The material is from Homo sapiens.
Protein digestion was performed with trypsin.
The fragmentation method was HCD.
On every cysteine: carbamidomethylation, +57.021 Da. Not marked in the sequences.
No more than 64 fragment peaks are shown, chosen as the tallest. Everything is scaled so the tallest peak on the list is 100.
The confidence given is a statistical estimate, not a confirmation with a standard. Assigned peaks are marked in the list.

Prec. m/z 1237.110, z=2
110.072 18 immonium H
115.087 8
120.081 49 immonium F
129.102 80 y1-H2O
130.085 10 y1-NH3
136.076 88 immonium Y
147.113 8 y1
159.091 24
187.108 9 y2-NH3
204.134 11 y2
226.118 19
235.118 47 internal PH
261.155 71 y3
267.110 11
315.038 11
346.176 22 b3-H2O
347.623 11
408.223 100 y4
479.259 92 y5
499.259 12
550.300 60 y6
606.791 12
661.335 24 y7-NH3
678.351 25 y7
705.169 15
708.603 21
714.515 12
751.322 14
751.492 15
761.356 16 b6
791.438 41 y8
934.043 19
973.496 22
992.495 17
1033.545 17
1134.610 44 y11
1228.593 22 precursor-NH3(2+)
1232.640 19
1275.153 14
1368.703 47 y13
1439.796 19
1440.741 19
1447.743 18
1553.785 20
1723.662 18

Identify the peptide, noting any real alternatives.
LSYYPHCLASFTELLQAAFGGK
Posterior probability: 0.99

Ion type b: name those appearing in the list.
b6.

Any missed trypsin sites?
No.